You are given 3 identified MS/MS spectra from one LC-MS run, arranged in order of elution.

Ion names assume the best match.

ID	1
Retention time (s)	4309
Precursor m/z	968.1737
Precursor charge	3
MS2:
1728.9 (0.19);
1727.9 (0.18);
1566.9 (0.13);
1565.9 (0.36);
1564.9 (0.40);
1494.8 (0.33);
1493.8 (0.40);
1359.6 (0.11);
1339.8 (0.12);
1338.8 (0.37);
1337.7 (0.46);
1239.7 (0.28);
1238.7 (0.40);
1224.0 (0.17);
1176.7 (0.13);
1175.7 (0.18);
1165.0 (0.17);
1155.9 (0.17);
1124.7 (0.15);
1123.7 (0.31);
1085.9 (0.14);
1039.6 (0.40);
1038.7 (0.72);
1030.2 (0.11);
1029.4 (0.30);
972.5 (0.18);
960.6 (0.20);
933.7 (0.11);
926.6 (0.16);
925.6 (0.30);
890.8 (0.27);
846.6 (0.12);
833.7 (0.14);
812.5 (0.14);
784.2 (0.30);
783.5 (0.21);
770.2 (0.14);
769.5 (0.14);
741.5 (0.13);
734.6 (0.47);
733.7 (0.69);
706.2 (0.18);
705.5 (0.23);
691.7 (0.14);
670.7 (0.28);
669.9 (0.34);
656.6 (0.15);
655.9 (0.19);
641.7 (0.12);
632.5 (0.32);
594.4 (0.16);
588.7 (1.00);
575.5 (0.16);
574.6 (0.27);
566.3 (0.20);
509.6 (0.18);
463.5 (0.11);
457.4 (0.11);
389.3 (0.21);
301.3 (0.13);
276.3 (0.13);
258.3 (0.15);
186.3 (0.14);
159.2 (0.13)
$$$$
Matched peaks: b11^2 (588.7), b10 (1038.7), b14^2 (733.7), y11 (1337.7), y10 (1238.7), y14 (1564.9), y13 (1493.8), b10 13C (1039.6), y13 13C (1494.8), y5 (632.5), y9 (1123.7), b9 (925.6), b19^2 (1029.4), y10 13C (1239.7), b17^2 (890.8), b13^2 (705.5), y3 (389.3), y8 (960.6), y15 13C (1728.9), y15 (1727.9), b11 (1175.7), b18^2 (972.5), y21^2 (1224.0), b22^2 (1165.0), b6 (594.4), b9 13C (926.6), y2-H2O (258.3), y9 13C (1124.7), b8 (812.5), b2 (186.3), b20^2 (1085.9), W immonium (159.2), b7 (741.5), y2 (276.3), b11 13C (1176.7), y7 (846.6), y24^2 (1359.6), b9^2 (463.5), b5 (457.4)
First choice: GKAEAHFALIHYAGVVDYNITGWLEK (0.90)

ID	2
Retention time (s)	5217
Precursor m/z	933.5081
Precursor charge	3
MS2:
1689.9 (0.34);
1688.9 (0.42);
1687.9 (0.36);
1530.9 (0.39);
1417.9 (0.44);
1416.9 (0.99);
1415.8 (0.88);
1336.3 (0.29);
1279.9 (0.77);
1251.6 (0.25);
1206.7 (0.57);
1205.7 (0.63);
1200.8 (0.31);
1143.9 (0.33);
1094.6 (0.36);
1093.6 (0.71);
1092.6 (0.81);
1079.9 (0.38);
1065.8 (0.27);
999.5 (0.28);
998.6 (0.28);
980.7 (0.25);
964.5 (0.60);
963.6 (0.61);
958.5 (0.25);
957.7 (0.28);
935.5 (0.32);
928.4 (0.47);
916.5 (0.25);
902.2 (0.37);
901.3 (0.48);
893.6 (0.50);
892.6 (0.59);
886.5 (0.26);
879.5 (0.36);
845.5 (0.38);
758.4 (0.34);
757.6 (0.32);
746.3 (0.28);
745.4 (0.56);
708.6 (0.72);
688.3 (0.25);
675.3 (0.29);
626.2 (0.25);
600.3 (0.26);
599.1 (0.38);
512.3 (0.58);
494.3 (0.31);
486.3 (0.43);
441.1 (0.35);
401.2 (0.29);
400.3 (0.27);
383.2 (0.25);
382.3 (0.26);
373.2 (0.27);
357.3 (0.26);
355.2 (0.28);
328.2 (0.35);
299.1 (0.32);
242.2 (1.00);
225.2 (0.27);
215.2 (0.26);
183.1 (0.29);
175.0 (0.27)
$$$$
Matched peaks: b2 (242.2), y13 (1415.8), y10 (1092.6), y13^2 (708.6), y11 (1205.7), y9 (963.6), y8 (892.6), y11 13C (1206.7), y7 (745.4), y17^2 (901.3), y16 (1687.9), y21^2 (1143.9), b3 (299.1), b7 (757.6), b9 (998.6), y7 13C (746.3), y18^2 (957.7), y7^2 (373.2), y1 (175.0), b4 (400.3), b2-NH3 (225.2), b4-H2O (382.3), y3-H2O (357.3), b12-H2O (1251.6), y6 (688.3)
First choice: IQGTLEDQIISANPLLEAFGNAKTVR (0.99)

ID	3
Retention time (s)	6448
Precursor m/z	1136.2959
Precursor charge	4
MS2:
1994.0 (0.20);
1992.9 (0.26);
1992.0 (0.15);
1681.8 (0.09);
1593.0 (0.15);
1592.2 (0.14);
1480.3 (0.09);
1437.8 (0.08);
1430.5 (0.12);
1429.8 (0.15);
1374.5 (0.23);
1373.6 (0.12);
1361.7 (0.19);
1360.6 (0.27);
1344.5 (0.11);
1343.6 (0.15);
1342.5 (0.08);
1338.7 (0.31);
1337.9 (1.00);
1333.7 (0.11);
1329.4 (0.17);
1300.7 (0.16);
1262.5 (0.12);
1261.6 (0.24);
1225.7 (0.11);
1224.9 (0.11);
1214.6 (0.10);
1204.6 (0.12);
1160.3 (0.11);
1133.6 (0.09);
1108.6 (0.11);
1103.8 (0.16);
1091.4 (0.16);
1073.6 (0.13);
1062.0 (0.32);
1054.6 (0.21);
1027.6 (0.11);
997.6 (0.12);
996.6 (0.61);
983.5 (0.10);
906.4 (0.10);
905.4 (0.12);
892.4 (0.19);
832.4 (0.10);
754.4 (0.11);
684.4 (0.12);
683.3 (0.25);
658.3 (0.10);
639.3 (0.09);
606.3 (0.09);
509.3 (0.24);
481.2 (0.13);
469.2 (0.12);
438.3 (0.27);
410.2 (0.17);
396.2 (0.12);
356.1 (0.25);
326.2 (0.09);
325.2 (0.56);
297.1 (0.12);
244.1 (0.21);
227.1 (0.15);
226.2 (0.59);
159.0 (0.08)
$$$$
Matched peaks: y23^2 (1337.9), y17^2 (996.6), y2-H2O (226.2), y28^3 (1062.0), b12 (1360.6), b11 (1261.6), y2 (244.1), b12 13C (1361.7), y23^3 (892.4), b9 (1091.4), y11 (1300.7), y19^2 or b20-H2O^2 (1103.8), y17 (1992.0), y25^2 (1429.8), b12-NH3 (1343.6), y28^2 (1592.2), y24^2 (1373.6), b8 (905.4), b10 (1204.6), b11 13C (1262.5), b12-NH3 13C (1344.5), y20^2 or b21-H2O^2 (1160.3), y21^2 (1224.9), b6-NH3 (658.3), y8 (983.5), y5 (606.3), y14 (1681.8), y12 (1437.8), b12-H2O (1342.5), W immonium (159.0)
First choice: EAM[+15.9949]QQADDWLGVPQVIAPEEIVDPNVDEHSVMTYLSQFPK (0.90)

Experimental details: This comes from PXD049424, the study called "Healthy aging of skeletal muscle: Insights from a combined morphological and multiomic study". The sample derives from Homo sapiens. Experimental condition: material: skeletal muscle biopsy; clinical group: healthy (no neuromuscular disorder); extract: whole tissue protein lysate, tryptic digest. The peptides come from proteins digested with trypsin. Run on Orbitrap Fusion Lumos, fragmented with HCD. Low-resolution MS/MS; allow 0.5 m/z on fragment masses.